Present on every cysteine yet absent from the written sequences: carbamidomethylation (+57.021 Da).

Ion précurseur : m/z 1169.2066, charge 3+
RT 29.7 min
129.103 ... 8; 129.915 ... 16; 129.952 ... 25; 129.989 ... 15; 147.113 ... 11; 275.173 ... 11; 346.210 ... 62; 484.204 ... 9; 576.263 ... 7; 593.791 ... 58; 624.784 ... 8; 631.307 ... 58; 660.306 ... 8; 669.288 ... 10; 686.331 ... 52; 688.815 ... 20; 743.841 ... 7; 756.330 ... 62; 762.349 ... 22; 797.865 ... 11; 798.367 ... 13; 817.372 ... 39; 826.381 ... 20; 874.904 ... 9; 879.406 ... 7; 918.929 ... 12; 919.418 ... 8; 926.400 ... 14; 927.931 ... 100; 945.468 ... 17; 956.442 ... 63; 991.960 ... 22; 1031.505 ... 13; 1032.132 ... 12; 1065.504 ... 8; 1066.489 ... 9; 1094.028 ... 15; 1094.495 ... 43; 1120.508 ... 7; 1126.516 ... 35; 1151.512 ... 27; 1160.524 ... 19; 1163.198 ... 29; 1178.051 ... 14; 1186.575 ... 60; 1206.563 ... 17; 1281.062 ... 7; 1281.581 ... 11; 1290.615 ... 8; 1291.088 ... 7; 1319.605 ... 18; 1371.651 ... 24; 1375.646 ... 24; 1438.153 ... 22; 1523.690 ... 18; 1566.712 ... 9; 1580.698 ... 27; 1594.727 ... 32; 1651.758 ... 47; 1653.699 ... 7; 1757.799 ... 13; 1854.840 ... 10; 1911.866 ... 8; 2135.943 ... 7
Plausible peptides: {"GAP(+15.99)GDRGEP(+15.99)GPAGPAGFAGPP(+15.99)GTDGQP(+15.99)GAKGEP(+15.99)GDAGAK": "65%"}
Fragment ions: 129.103 [y1-H2O], 147.113 [y1], 275.173 [y3], 346.210 [y4], 484.204 [int PP(+15.99)GTD], 576.263 [b13++], 593.791 [y13++], 624.784 [b14++], 631.307 [y7], 660.306 [b15++], 686.331 [y15++], 688.815 [b16++], 743.841 [y16++], 756.330 [b8], 762.349 [b17++], 797.865 [b18++], 798.367 [b18++ isotope], 817.372 [y9], 826.381 [b19++], 874.904 [b20++], 879.406 [y19++], 918.929 [y20-H2O++], 919.418 [y20-NH3++], 926.400 [b10], 927.931 [y20++], 945.468 [y10], 956.442 [y21++], 991.960 [y22++], 1065.504 [y23++], 1066.489 [a12], 1094.495 [b12], 1120.508 [y25-H2O++], 1126.516 [y37+++], 1151.512 [b13], 1160.524 [b26++], 1163.198 [precursor-H2O+++], 1178.051 [y26++], 1186.575 [y13], 1206.563 [y27++], 1281.062 [b29++], 1290.615 [y29++], 1319.605 [b15], 1371.651 [y15], 1375.646 [y31++], 1438.153 [b32++], 1523.690 [b17], 1580.698 [b35++], 1594.727 [b18], 1651.758 [b19], 1757.799 [y19], 1854.840 [y20], 1911.866 [y21]

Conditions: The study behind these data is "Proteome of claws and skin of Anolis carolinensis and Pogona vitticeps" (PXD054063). The study's record names Anolis carolinensis and Pogona vitticeps. The sample: material: back skin. For digestion, trypsin was used. Tandem mass spectra were obtained on Orbitrap Exploris 480 by means of HCD fragmentation.